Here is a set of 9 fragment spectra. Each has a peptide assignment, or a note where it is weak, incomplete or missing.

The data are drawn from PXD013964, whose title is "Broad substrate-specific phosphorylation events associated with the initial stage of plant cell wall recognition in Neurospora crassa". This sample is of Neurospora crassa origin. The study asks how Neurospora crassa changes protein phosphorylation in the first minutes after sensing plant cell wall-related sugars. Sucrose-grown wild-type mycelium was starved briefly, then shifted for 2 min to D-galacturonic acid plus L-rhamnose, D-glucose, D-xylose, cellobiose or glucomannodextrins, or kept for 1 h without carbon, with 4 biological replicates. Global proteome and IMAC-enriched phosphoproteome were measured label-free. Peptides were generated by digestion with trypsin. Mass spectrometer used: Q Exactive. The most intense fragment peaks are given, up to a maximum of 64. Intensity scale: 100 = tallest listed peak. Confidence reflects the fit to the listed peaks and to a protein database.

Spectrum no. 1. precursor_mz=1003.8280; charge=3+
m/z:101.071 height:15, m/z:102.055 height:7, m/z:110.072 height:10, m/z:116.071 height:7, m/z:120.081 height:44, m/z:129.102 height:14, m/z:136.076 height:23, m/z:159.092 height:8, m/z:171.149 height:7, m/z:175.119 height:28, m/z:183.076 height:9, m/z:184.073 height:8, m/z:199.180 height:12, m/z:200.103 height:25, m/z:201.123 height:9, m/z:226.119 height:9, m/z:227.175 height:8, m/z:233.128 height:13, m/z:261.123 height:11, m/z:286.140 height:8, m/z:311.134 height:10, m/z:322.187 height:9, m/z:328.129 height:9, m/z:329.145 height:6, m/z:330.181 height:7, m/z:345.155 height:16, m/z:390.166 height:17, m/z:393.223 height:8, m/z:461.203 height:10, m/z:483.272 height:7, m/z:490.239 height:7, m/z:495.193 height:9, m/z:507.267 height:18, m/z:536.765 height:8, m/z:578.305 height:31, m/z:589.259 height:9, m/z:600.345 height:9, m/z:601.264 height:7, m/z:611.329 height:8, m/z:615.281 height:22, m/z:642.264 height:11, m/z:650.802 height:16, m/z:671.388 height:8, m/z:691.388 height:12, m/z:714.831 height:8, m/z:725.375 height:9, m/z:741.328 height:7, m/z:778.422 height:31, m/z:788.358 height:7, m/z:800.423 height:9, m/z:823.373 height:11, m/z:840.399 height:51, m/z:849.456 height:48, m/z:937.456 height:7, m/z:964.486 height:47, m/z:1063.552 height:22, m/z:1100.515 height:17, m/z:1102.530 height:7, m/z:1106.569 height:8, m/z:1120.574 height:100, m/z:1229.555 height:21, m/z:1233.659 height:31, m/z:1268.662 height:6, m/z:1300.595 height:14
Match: VVFHQNDPYEAQFSLIGVDASIANAFR at M+1 - 0.98
Monoisotopic mass: 3007.4828 Da
Matched intensity: 84%
Bond coverage: 22 of 26
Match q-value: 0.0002
Taxon: Neurospora crassa
Stretches of unproven order: V1-H4, S14-L15
Peak labels: Imm-Q at 101.07, Imm-E at 102.06, Imm-H at 110.07, Imm-F at 120.08, Imm-Y at 136.08, a2 at 171.15, y1 at 175.12, internal LI-CO at 199.18, internal AQ at 200.10, internal SL at 201.12, internal LI at 227.18, internal PY-CO at 233.13, internal PY at 261.12, internal VDA at 286.14, internal EAQ-H2O at 311.13, y2 at 322.19, internal EAQ at 329.15, internal PYE at 390.17, y3 at 393.22, internal PYEA at 461.20, b4 at 483.27, y4-NH3 at 490.24, internal HQND at 495.19, y4 at 507.27, y5 at 578.31, internal PYEAQ at 589.26, b5 at 611.33, b10^2 at 615.28, b11^2 at 650.80, y6 at 691.39, b12^2 at 714.83, b6 at 725.38, y7 at 778.42, b13^2 at 788.36, b7-NH3 at 823.37, b7 at 840.40, y8 at 849.46, b8 at 937.46, y9 at 964.49, y10 at 1063.55, b9 at 1100.52, y11 at 1120.57, b10 at 1229.56, y12 at 1233.66, b11 at 1300.60

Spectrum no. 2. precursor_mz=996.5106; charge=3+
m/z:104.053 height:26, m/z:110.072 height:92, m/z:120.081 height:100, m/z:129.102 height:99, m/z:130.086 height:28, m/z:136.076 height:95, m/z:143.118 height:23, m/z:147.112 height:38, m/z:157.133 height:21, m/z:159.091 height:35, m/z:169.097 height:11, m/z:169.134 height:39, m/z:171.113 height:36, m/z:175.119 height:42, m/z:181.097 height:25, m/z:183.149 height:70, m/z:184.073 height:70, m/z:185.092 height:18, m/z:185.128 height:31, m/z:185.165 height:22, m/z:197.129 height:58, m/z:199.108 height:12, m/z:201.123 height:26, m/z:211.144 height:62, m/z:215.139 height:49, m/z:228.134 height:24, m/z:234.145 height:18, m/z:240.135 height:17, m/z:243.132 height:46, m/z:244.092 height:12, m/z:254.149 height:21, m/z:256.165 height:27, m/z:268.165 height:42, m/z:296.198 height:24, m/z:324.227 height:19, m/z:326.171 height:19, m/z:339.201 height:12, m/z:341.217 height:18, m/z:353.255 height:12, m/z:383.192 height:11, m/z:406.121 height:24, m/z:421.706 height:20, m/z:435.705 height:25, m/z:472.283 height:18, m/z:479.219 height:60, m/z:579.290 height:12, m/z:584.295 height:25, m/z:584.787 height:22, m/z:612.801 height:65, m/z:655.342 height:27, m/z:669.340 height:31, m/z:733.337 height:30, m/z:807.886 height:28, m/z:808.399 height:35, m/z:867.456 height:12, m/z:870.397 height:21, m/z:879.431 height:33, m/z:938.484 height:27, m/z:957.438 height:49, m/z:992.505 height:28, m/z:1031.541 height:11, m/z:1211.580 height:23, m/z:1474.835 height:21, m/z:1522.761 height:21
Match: NMRPSFHSPLGLYGGIMYSGIDAFLLK at M+3 - 0.90
Monoisotopic mass: 2983.5088 Da
Matched intensity: 43%
Bond coverage: 9 of 26
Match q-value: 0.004
Taxon: Neurospora crassa
Stretches of unproven order: N1-F6, P9-L10, Y13-G15, I16-D22, A23-L26
Peak labels: Imm-M at 104.05, Imm-H at 110.07, Imm-F at 120.08, y1-H2O at 129.10, y1-NH3 at 130.09, Imm-Y at 136.08, y1 at 147.11, internal GGI at 228.13, internal PLG at 268.17, y5^2 at 296.20, b7^2 at 435.71, b8^2 at 479.22, b10^2 at 584.30, b11^2 at 612.80, b12^2 at 669.34, b6 at 733.34, b15^2 at 807.89, b7 at 870.40, b8 at 957.44

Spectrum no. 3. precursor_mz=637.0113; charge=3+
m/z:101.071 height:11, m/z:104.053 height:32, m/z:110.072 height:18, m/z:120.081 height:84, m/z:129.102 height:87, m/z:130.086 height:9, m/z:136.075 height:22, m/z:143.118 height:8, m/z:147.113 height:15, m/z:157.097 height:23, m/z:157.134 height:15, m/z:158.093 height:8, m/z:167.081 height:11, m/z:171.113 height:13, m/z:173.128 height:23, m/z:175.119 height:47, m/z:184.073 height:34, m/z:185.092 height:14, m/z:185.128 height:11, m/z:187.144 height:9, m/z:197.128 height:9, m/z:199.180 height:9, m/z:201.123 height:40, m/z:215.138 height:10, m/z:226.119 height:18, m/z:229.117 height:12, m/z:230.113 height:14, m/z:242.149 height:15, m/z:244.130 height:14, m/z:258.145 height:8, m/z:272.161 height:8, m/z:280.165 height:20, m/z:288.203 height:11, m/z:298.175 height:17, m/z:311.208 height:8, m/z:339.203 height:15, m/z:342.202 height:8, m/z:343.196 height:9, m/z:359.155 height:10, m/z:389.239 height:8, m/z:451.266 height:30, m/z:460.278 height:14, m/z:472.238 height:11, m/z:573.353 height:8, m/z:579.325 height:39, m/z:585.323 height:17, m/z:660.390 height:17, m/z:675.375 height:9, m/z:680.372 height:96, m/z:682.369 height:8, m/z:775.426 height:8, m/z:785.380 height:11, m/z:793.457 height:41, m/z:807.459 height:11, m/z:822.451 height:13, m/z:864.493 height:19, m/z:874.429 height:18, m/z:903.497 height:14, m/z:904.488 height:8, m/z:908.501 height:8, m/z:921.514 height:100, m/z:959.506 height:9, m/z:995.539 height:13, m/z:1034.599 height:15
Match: DKDLLMSALGALTQYLR at M+1 - 0.99
Monoisotopic mass: 1907.0186 Da
Matched intensity: 60%
Bond coverage: 13 of 16
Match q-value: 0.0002
Taxon: Neurospora crassa
Stretches of unproven order: D1-K2, M6-A8
Peak labels: Imm-Q at 101.07, Imm-M at 104.05, Imm-Y at 136.08, internal LG-CO at 143.12, internal AL-CO at 157.13, y1-NH3 at 158.09, internal LG at 171.11, y1 at 175.12, internal AL at 185.13, internal LT-CO at 187.14, internal LT-H2O at 197.13, internal DL-CO at 201.12, internal LT at 215.14, b2-H2O at 226.12, internal DL at 229.12, internal TQ at 230.11, internal ALG at 242.15, b2 at 244.13, internal SAL at 272.16, y2 at 288.20, internal DLL at 342.20, internal LTQ at 343.20, b3 at 359.16, y3 at 451.27, b4 at 472.24, y4 at 579.33, b5 at 585.32, y5 at 680.37, b7-H2O at 785.38, y6 at 793.46, y7 at 864.49, b8 at 874.43, y8-H2O at 903.50, y8-NH3 at 904.49, y8 at 921.51, y9 at 1034.60

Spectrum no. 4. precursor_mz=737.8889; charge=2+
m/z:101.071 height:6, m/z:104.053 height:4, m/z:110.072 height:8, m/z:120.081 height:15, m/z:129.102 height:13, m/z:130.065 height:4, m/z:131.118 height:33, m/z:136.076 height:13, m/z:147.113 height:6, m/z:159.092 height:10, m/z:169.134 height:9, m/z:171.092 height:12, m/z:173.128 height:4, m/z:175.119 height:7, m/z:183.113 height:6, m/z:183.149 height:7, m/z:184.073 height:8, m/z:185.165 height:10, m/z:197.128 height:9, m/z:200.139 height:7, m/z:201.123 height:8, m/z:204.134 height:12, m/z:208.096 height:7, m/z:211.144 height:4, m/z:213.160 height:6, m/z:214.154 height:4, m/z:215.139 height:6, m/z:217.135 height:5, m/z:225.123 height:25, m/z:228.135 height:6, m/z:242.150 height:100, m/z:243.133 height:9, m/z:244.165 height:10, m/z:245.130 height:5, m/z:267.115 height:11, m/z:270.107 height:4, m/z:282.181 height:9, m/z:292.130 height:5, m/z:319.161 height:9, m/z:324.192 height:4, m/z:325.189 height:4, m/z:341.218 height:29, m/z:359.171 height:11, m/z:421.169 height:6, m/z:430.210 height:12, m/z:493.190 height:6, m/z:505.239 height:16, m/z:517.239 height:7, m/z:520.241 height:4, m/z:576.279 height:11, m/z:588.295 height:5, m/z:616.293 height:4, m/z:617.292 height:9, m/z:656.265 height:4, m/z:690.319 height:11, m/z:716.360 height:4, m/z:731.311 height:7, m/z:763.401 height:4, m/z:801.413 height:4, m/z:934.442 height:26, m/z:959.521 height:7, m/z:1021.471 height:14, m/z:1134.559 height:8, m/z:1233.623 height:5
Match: LQVLSPFNAWN[+0.9840]GK - 0.99
Monoisotopic mass: 1473.7616 Da
Matched intensity: 62%
Bond coverage: 10 of 12
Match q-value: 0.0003
Taxon: Neurospora crassa
Stretches of unproven order: L1-Q2, P6-F7
Peak labels: Imm-Q at 101.07, Imm-F at 120.08, y1-H2O at 129.10, y1 at 147.11, Imm-W at 159.09, internal LS-CO at 173.13, internal LS-H2O at 183.11, internal VL-CO at 185.17, internal QV-CO at 200.14, internal LS at 201.12, y2 at 204.13, internal VL at 213.16, a2 at 214.15, internal PF-CO at 217.14, b2-NH3 at 225.12, internal QV at 228.14, b2 at 242.15, internal PF at 245.13, y3 at 319.16, b3-NH3 at 324.19, b3 at 341.22, internal PFN at 359.17, internal PFNA at 430.21, y4 at 505.24, y5 at 576.28, y6 at 690.32, internal PFNAWN[+0.9840] at 731.31, y8 at 934.44, y9 at 1021.47, y10 at 1134.56, y11 at 1233.62

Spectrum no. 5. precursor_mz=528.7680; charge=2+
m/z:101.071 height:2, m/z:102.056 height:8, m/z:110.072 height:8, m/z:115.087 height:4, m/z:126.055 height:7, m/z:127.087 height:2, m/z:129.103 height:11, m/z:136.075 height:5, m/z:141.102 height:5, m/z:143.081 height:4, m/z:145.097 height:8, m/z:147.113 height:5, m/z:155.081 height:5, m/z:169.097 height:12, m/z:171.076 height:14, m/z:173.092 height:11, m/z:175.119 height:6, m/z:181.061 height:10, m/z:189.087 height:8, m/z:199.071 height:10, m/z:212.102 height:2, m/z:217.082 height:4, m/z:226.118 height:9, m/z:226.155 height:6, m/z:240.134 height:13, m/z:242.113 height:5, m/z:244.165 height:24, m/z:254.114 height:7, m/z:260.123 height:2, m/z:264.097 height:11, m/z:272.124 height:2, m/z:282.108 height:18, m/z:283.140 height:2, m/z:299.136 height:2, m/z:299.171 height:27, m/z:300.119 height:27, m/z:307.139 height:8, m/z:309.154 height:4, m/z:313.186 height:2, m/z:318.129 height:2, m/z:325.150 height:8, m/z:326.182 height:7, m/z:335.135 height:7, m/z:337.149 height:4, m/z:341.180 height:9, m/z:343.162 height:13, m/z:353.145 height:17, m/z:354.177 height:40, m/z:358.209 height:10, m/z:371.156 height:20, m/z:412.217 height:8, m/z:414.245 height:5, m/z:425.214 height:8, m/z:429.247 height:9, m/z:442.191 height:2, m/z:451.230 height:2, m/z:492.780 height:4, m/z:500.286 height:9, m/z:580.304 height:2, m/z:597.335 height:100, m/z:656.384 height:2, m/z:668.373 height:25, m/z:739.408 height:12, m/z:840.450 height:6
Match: ESTAAPAANPK - 0.99
Monoisotopic mass: 1055.5247 Da
Matched intensity: 71%
Bond coverage: 9 of 10
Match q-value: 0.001
Taxon: Neurospora crassa
Stretches of unproven order: E1-S2
Peak labels: a1 at 102.06, internal AA-CO at 115.09, y1-H2O at 129.10, internal AP-CO at 141.10, internal AA at 143.08, internal TA-CO at 145.10, y1 at 147.11, internal TA-H2O at 155.08, internal AP at 169.10, internal TA at 173.09, a2 at 189.09, b2-H2O at 199.07, internal NP at 212.10, b2 at 217.08, y2-H2O at 226.16, internal AAP at 240.13, internal STA-H2O at 242.11, y2 at 244.17, internal STA at 260.12, internal ANP at 283.14, y6^2 at 299.17, b3-H2O at 300.12, b3 at 318.13, y3-NH3 at 341.18, internal PAAN at 354.18, y3 at 358.21, b4-H2O at 371.16, y4-NH3 at 412.22, y4 at 429.25, b5-H2O at 442.19, internal PAANP at 451.23, y5 at 500.29, y6-NH3 at 580.30, y6 at 597.34, y7 at 668.37, y8 at 739.41, y9 at 840.45

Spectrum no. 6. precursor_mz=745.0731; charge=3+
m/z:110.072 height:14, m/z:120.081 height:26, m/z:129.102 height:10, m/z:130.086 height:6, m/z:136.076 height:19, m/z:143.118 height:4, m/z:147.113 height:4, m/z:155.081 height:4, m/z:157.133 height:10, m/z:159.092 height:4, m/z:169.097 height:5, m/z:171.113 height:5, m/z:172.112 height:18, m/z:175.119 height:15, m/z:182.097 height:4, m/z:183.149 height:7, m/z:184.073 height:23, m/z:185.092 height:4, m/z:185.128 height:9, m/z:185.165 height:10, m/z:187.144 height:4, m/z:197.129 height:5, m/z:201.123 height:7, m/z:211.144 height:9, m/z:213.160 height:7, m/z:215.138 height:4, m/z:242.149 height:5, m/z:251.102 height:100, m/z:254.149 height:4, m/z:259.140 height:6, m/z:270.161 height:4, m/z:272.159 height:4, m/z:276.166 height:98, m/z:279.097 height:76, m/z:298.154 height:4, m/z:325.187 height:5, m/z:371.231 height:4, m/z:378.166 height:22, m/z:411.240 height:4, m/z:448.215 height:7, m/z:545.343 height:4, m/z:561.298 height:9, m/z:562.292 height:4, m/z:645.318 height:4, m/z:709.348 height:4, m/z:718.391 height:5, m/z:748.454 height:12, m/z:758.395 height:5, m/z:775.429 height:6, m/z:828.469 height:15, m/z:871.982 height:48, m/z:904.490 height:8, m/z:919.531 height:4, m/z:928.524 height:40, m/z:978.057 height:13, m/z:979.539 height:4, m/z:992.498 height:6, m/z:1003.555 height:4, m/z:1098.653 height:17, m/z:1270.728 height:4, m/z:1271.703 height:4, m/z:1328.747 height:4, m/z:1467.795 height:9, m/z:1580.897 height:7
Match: DYVLSC[+57.0215]GALRPLLTLLGDSR[+14.0157] - 0.60
Peak labels: Imm-Y at 136.08, internal LG-CO at 143.12, internal AL-CO at 157.13, internal LG at 171.11, internal PL-CO at 183.15, internal AL at 185.13, internal VL-CO at 185.17, internal LT-CO at 187.14, internal LT-H2O at 197.13, internal LS at 201.12, internal PL at 211.14, internal VL at 213.16, internal LT at 215.14, internal GAL at 242.15, a2 at 251.10, y2-NH3 at 259.14, y2 at 276.17, b2 at 279.10, b3 at 378.17, y4 at 448.22, y5 at 561.30, y14^2 at 748.45, y7 at 775.43, y15^2 at 828.47, y16^2 at 871.98, y17^2 at 928.52, y18^2 at 978.06, y10 at 1098.65

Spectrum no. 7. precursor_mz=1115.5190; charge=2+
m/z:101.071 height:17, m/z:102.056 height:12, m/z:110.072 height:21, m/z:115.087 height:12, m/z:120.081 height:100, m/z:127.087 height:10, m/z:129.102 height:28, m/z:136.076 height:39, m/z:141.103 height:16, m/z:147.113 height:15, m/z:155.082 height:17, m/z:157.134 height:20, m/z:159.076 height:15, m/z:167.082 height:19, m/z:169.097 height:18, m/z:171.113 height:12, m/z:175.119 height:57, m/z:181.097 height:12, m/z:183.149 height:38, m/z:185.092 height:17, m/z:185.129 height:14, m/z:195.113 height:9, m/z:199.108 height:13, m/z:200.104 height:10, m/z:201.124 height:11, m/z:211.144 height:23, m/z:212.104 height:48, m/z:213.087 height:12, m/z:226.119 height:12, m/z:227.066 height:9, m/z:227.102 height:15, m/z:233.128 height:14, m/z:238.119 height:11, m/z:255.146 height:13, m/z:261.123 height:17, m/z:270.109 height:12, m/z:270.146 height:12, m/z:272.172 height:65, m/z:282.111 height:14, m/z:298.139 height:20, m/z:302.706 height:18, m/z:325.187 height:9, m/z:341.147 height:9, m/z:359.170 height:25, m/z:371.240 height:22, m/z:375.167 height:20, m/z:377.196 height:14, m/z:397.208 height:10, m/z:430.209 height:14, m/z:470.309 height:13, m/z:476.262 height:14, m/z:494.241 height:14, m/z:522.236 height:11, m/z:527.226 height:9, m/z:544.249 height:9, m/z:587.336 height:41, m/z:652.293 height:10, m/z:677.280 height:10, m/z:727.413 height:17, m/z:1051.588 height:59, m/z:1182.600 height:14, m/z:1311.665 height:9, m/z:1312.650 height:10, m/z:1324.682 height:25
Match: YPNFANLEMPLNAS[+79.9663]PIAMR at M+1 - 0.98
Monoisotopic mass: 2228.0159 Da
Matched intensity: 34%
Bond coverage: 6 of 18
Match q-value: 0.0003
Taxon: Neurospora crassa
Stretches of unproven order: Y1-P2, A5-S14, P15-I16, A17-M18
Peak labels: Imm-E at 102.06, Imm-F at 120.08, Imm-Y at 136.08, y1 at 175.12, a2 at 233.13, b2 at 261.12, internal PLN at 325.19, internal PNF at 359.17, b3 at 375.17, y3 at 377.20, internal PNFA at 430.21, a4 at 494.24, b4 at 522.24, internal PNFAN at 544.25, y5 at 587.34, y11-H3PO4 at 1182.60, y12-H3PO4 at 1311.67

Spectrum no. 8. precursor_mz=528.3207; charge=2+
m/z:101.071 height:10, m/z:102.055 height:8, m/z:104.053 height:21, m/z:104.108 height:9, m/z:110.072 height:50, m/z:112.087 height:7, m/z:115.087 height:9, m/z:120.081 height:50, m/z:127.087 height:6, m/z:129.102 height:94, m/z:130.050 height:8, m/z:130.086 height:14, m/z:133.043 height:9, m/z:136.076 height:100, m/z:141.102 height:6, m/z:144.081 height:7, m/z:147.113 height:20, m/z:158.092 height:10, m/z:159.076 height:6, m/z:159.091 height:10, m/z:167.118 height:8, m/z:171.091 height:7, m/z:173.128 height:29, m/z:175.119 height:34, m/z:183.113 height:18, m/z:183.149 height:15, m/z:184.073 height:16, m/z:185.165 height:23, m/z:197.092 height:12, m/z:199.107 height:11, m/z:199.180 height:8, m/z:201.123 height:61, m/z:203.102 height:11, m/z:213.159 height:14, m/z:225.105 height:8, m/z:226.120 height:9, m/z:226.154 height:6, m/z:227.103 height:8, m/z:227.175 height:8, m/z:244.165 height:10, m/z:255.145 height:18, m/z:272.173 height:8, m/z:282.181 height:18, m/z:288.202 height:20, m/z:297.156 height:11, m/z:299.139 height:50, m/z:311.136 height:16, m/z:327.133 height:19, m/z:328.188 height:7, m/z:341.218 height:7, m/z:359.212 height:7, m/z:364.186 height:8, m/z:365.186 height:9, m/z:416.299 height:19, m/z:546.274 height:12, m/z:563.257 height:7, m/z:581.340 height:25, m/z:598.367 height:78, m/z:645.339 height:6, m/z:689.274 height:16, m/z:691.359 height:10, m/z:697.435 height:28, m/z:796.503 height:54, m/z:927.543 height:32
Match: no reliable match

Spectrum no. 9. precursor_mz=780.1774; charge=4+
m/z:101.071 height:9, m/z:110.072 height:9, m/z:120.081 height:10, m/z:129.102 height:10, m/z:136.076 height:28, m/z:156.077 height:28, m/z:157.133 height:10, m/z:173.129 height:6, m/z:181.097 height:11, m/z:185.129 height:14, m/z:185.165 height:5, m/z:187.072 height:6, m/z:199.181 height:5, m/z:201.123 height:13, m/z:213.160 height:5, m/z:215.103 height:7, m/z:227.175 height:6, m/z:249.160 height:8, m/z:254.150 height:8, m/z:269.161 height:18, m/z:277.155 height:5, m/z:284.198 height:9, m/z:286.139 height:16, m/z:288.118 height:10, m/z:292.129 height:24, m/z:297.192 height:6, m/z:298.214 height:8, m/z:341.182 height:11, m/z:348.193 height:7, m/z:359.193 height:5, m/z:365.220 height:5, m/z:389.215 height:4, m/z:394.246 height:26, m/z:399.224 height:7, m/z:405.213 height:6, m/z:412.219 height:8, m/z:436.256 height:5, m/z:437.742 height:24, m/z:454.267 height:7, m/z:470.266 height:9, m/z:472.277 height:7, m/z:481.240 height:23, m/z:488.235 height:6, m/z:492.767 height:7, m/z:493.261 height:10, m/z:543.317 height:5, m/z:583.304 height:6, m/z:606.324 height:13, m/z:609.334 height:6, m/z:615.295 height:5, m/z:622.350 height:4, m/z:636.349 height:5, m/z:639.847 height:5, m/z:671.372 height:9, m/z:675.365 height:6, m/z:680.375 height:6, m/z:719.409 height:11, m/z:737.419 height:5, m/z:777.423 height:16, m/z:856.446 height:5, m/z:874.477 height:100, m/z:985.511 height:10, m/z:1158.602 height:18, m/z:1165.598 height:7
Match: LSASLAQSLTADIVDAVLAIYQPPAKPDLH - 0.99
Monoisotopic mass: 3116.6758 Da
Matched intensity: 85%
Bond coverage: 16 of 29
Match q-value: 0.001
Taxon: Neurospora crassa
Stretches of unproven order: L1-S2, A3-S4, S8-D12, I13-L18, Y21-Q22, P27-D28
Peak labels: Imm-Q at 101.07, Imm-H at 110.07, Imm-Y at 136.08, y1 at 156.08, internal LA-CO at 157.13, a2 at 173.13, internal LA at 185.13, internal IV-CO at 185.17, internal AD at 187.07, b2 at 201.12, internal IV at 213.16, internal VD at 215.10, internal IY-CO at 249.16, b3-H2O at 254.15, y2 at 269.16, internal IY at 277.16, internal AVL at 284.20, internal VDA at 286.14, internal TAD at 288.12, internal YQ at 292.13, internal PAK at 297.19, internal LAI at 298.21, b4-H2O at 341.18, internal AIY at 348.19, b4 at 359.19, y7^2 at 389.22, internal PPAK at 394.25, internal ADIV at 399.22, internal IYQ at 405.21, internal AKPD at 412.22, y8^2 at 437.74, b5-H2O at 454.27, b5 at 472.28, y4 at 481.24, y9-H2O^2 at 492.77, y9-NH3^2 at 493.26, b6 at 543.32, y10^2 at 583.30, internal PPAKPD at 606.32, y5 at 609.33, y11^2 at 639.85, b7 at 671.37, y12^2 at 675.37, y6 at 680.38, y7 at 777.42, y8 at 874.48, y9-NH3 at 985.51, b12 at 1158.60, y10 at 1165.60